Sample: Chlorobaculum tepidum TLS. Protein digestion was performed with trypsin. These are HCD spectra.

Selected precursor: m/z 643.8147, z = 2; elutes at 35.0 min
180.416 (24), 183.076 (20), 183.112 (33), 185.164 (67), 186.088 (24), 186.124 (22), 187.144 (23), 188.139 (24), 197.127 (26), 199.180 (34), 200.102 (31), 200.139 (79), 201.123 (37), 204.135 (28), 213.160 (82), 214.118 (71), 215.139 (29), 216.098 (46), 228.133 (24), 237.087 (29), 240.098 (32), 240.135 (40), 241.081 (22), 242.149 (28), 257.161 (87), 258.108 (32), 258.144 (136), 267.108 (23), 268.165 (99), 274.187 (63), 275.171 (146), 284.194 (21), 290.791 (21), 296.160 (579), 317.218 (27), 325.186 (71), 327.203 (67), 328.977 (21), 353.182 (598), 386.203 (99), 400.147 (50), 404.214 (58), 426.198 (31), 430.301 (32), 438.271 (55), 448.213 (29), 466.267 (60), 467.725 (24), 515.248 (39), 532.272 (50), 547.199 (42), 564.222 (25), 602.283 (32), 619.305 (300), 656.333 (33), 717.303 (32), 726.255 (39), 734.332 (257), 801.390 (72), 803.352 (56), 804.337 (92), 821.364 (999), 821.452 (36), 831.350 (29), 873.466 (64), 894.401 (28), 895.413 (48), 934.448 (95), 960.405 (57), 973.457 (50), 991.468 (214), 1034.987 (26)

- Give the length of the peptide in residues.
  Length: 12 residues.

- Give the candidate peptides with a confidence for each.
  1. (pyro)-QALGLSDSQEQK, probability 99%

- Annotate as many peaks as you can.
  275.17 = y2; 404.21 = y3; 532.27 = y4; 619.31 = y5; 734.33 = y6; 821.36 = y7; 934.45 = y8; 467.73 = y8^2; 991.47 = y9; 183.08 = b2; 296.16 = b3; 353.18 = b4; 466.27 = b5; 257.16 = y2-H2O; 258.14 = y2-NH3; 386.20 = y3-H2O; 515.25 = y4-NH3; 602.28 = y5-NH3; 717.30 = y6-NH3; 803.35 = y7-H2O; 804.34 = y7-NH3; 973.46 = y9-H2O; 268.17 = a3; 325.19 = a4; 438.27 = a5; 183.11 = int(LS-H2O); 201.12 = int(LS); 216.10 = int(SQ); 240.10 = int(QE-H2O); 242.15 = int(ALG); 258.11 = int(QE); 284.19 = int(LGL)

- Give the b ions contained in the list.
  b2, b3, b4 and b5.

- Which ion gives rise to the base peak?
  m/z 821.364 is y7: the last 7 residues (SDSQEQK), charge 1+.

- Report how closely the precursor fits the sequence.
  Using the theoretical m/z of 643.8148, one obtains an error of -0.1 ppm.